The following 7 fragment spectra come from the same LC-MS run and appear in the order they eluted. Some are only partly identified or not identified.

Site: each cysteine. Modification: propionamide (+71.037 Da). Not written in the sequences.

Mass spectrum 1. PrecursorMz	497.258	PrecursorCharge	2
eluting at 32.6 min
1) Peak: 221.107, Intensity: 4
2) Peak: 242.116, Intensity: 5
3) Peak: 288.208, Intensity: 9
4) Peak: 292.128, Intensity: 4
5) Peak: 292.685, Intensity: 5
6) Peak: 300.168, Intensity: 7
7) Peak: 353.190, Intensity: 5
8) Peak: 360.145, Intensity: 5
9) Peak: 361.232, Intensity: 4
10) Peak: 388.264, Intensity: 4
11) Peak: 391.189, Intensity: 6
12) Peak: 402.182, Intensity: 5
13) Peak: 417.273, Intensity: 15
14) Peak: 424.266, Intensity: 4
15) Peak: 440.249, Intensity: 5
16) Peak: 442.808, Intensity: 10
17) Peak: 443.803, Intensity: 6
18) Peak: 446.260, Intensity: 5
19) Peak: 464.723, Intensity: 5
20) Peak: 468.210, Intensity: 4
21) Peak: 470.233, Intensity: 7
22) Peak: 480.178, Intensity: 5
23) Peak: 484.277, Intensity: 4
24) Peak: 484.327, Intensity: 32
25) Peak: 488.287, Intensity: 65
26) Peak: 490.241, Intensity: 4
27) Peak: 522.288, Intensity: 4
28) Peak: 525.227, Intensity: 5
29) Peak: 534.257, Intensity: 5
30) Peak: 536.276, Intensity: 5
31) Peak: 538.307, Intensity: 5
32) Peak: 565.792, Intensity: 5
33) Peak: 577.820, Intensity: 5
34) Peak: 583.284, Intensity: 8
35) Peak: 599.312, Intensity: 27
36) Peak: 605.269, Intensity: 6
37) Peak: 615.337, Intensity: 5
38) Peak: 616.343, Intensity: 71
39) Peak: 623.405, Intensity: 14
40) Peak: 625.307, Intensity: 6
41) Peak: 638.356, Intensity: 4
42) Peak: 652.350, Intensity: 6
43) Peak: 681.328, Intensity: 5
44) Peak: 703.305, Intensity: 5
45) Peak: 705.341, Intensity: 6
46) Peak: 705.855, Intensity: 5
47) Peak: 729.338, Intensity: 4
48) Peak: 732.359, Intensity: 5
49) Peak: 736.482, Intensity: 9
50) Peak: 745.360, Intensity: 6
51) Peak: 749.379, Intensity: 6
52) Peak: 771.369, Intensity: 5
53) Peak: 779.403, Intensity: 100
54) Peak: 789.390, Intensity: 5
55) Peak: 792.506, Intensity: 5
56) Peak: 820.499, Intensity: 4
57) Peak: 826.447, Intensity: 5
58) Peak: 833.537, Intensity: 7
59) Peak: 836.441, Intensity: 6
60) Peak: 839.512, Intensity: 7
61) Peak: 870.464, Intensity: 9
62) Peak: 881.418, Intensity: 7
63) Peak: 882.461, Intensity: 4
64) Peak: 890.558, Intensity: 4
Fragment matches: y6 at 779.403, y5 at 616.343, y4 at 488.287, y5-17 at 599.312, y2 at 288.208, internal-YQ at 292.128
Interpretation: DVYQAELR
Assignment confidence: 0.98
Mods: none
Matched intensity: 44%
Backbone bonds with an ion: 4 of 7
Termini: one end was not made by the enzyme

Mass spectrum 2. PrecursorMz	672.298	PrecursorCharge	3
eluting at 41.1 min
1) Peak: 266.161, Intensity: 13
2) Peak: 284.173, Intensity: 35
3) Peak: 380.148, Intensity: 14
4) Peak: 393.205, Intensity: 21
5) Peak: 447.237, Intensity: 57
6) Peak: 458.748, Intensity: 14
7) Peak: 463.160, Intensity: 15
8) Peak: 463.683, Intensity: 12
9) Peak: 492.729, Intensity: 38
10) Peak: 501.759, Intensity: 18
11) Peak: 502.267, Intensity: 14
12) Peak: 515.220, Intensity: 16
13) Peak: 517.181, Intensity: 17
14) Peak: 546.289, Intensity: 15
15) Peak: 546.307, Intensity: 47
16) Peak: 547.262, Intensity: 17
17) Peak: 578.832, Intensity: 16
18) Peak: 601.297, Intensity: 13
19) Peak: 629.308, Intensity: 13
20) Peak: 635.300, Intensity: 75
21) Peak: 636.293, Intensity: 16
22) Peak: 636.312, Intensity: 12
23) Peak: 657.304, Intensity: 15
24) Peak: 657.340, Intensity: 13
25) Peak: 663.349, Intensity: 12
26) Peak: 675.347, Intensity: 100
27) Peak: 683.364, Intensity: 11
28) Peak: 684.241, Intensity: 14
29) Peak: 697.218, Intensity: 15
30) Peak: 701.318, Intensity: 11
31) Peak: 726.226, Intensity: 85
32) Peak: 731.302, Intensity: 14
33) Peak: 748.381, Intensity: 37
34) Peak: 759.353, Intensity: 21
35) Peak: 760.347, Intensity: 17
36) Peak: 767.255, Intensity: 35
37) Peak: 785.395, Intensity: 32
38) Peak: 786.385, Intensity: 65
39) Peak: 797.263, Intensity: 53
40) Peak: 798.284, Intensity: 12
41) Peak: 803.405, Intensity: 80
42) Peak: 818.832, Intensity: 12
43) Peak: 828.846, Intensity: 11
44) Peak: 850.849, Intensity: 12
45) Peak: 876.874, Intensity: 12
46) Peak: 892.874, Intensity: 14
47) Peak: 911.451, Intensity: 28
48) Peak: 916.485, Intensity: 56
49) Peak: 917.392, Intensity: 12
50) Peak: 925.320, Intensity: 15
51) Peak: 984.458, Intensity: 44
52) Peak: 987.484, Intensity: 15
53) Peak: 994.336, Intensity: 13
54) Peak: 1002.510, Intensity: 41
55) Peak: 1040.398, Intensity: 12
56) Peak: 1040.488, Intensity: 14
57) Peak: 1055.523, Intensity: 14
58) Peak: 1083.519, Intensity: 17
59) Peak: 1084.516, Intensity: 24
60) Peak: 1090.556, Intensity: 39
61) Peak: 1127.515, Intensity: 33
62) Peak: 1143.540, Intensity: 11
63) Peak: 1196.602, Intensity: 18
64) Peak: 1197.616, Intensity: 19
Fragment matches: y5 at 675.347, b8 at 726.226, y6 at 803.405, y6-17 at 786.385, y3 at 447.237, y7 at 916.485, b9 at 797.263, y4 at 546.307, y9 at 1090.556, y2 at 284.173, y6-18 at 785.395, y6-18^2 at 393.205, b10 at 925.320, y8^2 at 502.267, y7^2 at 458.748, y2-18 at 266.161, y10-17^2 at 601.297, y5-18 at 657.340, b11-18 at 994.336
Interpretation: AIGSASEGAQSSLQEVYHK plus an iron(III) ion in place of three protons (+52.911 Da), site not determined
Assignment confidence: 0.90

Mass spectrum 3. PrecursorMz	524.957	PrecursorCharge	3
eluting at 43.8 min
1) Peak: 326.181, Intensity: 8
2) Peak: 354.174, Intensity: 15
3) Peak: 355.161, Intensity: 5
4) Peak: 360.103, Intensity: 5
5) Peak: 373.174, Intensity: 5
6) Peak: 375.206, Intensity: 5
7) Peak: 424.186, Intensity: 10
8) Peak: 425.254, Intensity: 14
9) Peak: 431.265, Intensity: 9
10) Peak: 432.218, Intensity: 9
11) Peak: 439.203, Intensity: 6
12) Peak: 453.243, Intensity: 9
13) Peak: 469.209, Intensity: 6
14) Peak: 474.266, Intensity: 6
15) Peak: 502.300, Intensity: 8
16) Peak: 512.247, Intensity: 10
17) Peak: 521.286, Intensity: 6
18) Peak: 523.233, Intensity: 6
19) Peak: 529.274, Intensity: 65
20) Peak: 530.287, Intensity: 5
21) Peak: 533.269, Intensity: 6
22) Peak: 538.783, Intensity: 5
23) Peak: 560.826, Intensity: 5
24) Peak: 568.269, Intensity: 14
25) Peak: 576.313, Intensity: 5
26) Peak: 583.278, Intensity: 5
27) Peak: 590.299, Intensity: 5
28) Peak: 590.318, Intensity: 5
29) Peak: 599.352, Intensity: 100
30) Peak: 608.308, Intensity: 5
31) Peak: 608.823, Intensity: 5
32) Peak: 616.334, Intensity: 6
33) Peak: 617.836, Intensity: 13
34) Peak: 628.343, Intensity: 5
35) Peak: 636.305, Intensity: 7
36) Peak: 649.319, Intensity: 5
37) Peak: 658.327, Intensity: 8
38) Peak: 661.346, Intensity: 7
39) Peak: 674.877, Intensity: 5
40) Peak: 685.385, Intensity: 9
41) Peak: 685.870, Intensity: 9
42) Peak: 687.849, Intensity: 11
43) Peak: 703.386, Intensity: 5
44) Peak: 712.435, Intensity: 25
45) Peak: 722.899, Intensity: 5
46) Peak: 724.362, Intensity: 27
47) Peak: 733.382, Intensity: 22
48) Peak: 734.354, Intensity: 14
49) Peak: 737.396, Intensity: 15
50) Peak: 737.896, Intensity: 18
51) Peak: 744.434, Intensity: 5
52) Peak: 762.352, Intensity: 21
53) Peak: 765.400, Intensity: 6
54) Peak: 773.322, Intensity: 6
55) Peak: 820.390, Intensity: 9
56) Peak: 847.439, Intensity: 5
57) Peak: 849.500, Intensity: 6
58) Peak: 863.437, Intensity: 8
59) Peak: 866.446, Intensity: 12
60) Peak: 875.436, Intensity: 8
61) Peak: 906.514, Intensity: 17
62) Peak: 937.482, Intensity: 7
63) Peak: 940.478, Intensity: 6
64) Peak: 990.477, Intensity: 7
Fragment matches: y7 at 599.352, b8 at 724.362, y8 at 712.435, y16^2 iso1 at 737.896, y10 at 906.514, y16^2 at 737.396, b6 at 568.269, y9^2 at 425.254, y13^2 at 617.836, internal-PAGGAV at 453.243, y5 at 431.265, y6 at 502.300, y9 at 849.500, internal-GS(-h2o)LD at 355.161, y13-18^2 at 608.823, b7-18 at 649.319
Interpretation: VGS(-h2o)LDNVGHLPAGGAVK
Assignment confidence: 0.60
Other possibilities: VGSLD(-h2o)NVGHLPAGGAVK (prob. 0.25)
Localization is not certain.

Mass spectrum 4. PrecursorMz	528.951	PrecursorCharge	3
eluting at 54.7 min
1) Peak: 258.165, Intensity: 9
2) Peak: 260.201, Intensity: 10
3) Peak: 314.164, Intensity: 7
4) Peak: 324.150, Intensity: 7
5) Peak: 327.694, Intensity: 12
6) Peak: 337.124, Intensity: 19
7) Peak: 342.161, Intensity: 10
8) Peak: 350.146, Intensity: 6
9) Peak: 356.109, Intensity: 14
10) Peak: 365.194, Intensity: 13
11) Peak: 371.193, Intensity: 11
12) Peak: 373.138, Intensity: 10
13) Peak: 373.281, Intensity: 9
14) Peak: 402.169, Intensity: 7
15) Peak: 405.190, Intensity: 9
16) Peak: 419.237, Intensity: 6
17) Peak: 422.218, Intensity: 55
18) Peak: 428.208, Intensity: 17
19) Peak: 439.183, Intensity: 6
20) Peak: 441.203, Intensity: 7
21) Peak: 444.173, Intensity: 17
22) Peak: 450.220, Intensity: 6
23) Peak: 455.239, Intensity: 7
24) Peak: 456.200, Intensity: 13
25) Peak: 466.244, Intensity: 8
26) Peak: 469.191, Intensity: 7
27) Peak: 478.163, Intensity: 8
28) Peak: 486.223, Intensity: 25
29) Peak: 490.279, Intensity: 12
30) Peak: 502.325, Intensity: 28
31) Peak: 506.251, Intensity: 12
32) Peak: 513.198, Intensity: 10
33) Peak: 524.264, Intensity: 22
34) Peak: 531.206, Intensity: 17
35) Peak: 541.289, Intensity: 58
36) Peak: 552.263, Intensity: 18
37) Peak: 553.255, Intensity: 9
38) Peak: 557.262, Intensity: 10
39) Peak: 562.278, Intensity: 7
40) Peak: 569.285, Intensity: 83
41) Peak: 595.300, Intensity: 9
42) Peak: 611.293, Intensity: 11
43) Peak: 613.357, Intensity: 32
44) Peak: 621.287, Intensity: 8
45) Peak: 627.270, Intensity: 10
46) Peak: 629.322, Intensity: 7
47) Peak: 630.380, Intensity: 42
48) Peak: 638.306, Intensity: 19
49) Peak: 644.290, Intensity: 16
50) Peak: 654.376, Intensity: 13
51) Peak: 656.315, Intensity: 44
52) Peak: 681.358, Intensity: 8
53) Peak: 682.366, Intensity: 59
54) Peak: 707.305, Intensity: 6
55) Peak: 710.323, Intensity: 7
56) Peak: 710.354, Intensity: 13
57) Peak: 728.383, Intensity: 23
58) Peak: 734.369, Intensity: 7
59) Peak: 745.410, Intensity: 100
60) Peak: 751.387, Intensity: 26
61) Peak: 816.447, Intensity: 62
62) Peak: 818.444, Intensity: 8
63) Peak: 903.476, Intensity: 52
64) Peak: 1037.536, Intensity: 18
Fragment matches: y6 at 745.410, b5 at 569.285, y7 at 816.447, b6 at 682.366, a5 at 541.289, b4 at 422.218, y8 at 903.476, y5 at 630.380, y5-17 at 613.357, y4 at 502.325, b7-18 at 751.387, internal-DQQ(deam)L at 486.223, y6-17 at 728.383, b5-17 at 552.263, internal-ADQQ(deam) at 444.173, internal-NHGF at 456.200, a6 at 654.376, b3 at 365.194, internal-QQ(deam)L at 371.193, y2 at 260.201, internal-DQQ(deam) at 373.138, y3 at 373.281, b4-17 at 405.190, internal-HGFL at 455.239
Interpretation: INHGFLSADQQ(deam)LIK
Assignment confidence: 0.98
Mods: deamidation on Q11
Matched intensity: 63%
Backbone bonds with an ion: 10 of 13

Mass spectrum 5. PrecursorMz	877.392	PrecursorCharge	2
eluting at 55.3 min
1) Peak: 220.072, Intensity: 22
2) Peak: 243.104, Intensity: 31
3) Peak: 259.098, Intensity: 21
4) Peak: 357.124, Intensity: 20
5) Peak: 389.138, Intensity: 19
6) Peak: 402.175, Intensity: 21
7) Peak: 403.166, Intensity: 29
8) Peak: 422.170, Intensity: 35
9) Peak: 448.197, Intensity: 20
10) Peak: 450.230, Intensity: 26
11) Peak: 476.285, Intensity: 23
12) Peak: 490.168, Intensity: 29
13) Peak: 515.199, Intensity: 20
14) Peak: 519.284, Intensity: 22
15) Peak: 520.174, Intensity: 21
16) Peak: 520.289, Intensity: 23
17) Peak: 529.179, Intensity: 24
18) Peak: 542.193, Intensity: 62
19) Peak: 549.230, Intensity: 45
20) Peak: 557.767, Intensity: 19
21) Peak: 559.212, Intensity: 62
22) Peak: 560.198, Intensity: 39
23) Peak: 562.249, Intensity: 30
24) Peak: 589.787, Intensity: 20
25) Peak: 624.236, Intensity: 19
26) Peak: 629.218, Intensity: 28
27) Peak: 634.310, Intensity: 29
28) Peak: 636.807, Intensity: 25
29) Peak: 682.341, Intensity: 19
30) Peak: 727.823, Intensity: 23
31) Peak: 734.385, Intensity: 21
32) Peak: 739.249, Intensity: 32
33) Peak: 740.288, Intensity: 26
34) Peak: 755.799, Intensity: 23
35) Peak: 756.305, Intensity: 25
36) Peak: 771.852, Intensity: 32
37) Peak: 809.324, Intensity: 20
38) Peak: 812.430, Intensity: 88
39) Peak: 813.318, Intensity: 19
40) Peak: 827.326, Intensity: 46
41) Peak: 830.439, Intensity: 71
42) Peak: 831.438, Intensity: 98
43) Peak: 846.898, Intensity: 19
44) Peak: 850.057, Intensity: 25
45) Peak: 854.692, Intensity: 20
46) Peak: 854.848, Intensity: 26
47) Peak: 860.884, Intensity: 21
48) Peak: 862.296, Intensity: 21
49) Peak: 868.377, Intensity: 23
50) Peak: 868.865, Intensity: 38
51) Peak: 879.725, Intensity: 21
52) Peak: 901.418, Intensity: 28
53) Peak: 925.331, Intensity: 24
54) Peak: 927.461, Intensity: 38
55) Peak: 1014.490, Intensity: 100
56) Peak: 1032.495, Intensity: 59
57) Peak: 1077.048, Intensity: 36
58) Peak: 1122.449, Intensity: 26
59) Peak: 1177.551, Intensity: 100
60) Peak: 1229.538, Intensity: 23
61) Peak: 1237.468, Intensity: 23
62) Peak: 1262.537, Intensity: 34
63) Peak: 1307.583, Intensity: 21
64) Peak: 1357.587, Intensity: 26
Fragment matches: y11 at 1177.551, y10 at 1014.490, y8-18 at 812.430, y8 at 830.439, b5-18 at 559.212, b7 at 827.326, b5-17 at 560.198, precursor-17^2 at 868.865, y9 at 927.461, y6 at 634.310, b6 at 740.288, precursor-18^2 at 868.377, y5 at 519.284, b7-18 at 809.324
Interpretation: ADNFEYSD(-h2o)PVDGSISR
Assignment confidence: 0.30
Other possibilities: ADNFEYSDPVD(-h2o)GSISR (prob. 0.05)
Localization is not certain.

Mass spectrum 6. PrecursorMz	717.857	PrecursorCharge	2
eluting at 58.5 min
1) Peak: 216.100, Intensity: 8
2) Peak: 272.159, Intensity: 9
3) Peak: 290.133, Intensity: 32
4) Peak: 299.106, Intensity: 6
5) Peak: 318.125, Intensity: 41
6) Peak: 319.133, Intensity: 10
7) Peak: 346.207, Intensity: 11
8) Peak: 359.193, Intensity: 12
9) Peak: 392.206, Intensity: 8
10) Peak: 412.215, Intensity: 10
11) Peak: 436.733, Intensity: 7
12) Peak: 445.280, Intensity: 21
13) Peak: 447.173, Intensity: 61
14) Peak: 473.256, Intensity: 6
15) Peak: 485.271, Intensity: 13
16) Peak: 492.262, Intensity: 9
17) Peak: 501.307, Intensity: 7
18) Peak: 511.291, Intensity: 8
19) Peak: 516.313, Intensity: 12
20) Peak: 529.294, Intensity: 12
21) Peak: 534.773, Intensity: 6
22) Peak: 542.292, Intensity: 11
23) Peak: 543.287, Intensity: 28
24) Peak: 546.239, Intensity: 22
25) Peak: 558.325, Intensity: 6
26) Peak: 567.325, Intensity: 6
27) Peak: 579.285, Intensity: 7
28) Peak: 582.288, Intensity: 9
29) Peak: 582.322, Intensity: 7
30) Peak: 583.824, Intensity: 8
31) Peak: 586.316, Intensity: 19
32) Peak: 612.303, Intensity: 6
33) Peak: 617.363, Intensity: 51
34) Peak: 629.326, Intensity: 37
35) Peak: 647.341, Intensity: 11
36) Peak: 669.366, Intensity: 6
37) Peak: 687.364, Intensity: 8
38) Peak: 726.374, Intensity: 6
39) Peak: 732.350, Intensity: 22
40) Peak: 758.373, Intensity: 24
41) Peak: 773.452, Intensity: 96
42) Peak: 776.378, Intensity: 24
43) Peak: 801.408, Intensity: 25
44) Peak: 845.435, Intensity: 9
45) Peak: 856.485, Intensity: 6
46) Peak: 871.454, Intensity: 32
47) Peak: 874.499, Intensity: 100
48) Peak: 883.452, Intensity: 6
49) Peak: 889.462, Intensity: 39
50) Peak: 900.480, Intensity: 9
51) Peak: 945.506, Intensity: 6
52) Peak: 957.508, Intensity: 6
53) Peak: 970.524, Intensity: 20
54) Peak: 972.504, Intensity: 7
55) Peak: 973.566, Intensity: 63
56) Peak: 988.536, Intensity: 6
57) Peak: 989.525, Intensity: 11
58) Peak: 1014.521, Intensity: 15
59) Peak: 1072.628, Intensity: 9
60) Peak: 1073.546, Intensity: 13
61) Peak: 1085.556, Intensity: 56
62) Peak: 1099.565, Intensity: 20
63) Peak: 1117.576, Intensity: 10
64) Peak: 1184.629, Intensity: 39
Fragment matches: b3 at 447.173, b2 at 318.125, y8 at 889.462, y6-18 at 629.326, a2 at 290.133, y8-18 at 871.454, y5-17 at 543.287, y7 at 776.378, y7-18 at 758.373, b4 at 546.239, y10-18 at 1099.565, y9-18 at 970.524, y3-17 at 359.193, y5-18 at 542.292, y6 at 647.341, y10 at 1117.576, y9 at 988.536
Interpretation: MWEVLESTT(-h2o)QTK
Assignment confidence: 0.15
Other possibilities: MWEVLEST(-h2o)TQTK (prob. 0.15)
Localization is not certain.

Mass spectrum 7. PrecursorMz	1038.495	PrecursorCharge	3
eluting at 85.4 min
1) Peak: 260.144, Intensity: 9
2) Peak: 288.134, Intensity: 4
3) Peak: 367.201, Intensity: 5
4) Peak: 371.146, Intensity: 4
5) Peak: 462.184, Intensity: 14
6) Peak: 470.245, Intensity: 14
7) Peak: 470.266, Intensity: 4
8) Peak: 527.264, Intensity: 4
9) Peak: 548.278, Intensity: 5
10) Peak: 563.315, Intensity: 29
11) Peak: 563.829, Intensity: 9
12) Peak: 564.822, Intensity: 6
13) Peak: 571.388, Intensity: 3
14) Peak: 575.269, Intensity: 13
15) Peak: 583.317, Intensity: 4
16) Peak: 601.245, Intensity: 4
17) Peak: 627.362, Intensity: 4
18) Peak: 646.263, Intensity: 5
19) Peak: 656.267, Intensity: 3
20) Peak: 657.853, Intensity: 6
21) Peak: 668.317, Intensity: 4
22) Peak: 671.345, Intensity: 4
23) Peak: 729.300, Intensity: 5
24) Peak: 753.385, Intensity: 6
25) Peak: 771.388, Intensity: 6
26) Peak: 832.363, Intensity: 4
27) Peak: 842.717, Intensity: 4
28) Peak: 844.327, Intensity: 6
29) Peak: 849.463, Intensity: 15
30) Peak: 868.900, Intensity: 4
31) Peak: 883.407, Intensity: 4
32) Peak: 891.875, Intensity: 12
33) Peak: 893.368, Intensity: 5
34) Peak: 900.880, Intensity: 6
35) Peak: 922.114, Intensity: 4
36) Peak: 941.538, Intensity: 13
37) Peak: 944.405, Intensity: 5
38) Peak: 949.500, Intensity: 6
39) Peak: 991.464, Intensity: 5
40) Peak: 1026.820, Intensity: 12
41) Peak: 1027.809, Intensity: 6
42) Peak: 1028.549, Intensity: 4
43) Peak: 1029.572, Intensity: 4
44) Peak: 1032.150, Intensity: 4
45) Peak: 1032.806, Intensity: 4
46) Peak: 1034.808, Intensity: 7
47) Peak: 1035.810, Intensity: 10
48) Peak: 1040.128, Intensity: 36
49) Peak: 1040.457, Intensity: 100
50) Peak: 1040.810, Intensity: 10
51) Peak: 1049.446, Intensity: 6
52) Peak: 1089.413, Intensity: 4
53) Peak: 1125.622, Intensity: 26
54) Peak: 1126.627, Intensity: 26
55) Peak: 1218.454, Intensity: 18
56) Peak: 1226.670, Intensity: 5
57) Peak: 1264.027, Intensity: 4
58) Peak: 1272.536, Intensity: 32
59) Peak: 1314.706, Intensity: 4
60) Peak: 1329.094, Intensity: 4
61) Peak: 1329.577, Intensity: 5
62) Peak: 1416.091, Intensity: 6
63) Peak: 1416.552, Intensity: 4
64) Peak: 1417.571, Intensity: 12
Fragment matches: y11^2 at 563.315, y11 iso1 at 1126.627, y11 at 1125.622, b12 at 1218.454, y9 at 941.538, b8 at 844.327, y12 at 1226.670, b7 at 729.300, b14 at 1416.552, b11 at 1089.413, precursor-17^3 at 1032.806, y5 at 571.388
Interpretation: DPSSNDIN(deam)GGMEPTPSTVSTPSPSADLLGLR
Assignment confidence: 0.85
Mods: deamidation on N8
Matched intensity: 23%
Backbone bonds with an ion: 9 of 30

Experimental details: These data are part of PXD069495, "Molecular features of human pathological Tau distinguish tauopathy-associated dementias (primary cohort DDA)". Species sampled: Homo sapiens. Sample details: material: cerebral cortex; clinical group: Alzheimer disease; extract: sarkosyl-insoluble fraction. The peptides come from proteins digested with trypsin. MS/MS acquired on timsTOF Pro.